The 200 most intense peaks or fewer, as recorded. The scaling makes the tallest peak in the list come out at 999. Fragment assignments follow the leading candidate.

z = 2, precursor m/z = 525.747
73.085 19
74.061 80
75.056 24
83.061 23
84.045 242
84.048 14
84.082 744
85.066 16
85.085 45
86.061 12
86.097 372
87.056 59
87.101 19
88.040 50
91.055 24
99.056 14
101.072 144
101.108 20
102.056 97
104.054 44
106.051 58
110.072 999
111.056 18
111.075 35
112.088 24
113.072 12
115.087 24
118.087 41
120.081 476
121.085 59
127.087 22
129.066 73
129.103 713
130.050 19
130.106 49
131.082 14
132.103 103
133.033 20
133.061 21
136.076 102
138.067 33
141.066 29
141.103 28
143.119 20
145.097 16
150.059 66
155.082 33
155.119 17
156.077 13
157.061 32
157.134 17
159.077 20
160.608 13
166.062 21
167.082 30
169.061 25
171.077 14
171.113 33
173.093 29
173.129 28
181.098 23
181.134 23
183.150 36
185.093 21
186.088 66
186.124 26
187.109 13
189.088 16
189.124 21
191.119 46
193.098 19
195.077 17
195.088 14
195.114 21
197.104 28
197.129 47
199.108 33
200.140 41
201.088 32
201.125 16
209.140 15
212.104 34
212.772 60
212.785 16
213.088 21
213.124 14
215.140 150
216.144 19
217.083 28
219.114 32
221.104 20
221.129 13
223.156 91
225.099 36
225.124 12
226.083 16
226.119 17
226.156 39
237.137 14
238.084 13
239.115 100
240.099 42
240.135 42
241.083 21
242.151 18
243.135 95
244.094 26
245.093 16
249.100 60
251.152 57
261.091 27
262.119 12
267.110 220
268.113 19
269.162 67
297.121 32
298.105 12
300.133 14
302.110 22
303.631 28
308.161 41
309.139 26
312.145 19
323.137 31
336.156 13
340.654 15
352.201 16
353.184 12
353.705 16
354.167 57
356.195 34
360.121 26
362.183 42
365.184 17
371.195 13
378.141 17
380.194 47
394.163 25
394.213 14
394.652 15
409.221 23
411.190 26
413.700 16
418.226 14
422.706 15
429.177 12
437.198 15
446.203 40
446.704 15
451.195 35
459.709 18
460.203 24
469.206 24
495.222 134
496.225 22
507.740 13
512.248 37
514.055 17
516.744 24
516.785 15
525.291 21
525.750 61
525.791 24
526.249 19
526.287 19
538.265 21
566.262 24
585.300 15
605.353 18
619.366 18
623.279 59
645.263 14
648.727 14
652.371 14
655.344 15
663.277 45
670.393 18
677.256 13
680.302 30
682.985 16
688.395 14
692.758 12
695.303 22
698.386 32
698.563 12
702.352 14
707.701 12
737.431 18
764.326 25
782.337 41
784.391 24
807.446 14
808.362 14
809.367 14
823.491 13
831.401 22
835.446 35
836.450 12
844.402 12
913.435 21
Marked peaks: 132.103 is y1 +L; 269.162 is y2 +H; 356.195 is y3 +S; 655.344 is y6 +GLE; 784.391 is y7 +E; 913.435 is y8 +E; 267.110 is b2 +HE; 566.262 is b5 +EGL; 695.303 is b6 +E; 782.337 is b7 +S; 460.203 is b8^2 +H; 251.152 is y2-H2O; 249.100 is b2-H2O; 378.141 is b3-H2O; 764.326 is b7-H2O; 451.195 is b8-H2O^2; 239.115 is a2; 538.265 is a5; 516.744 is p-H2O^2; 525.750 is p^2; 84.045 is Imm-E-H2O; 86.097 is Imm-L/I; 102.056 is Imm-E; 110.072 is Imm-H; 87.101 is Imm-L/I 13C; 111.075 is Imm-H 13C; 268.113 is b2 13C; 526.249 is p^2 13C
Interpretation: HEEGLESHL (99%)
PTMs: none
Theoretical neutral mass: 1049.4778 Da
Intensity explained: 29%
Cleavages seen: 7 of 8
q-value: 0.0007
From protein: Dedicator of cytokinesis protein 9 (DOCK9, Q9BZ29)
Organism: Homo sapiens

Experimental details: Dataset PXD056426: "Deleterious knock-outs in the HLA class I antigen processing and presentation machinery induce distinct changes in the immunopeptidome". Derived from Homo sapiens. The sample: strain: HAP1; material: cultured cells; extract: HLA class I immunopeptides (W6/32 immunoprecipitation). The workflow contained no protease digestion step. Instrument and fragmentation method: Q Exactive HF, HCD.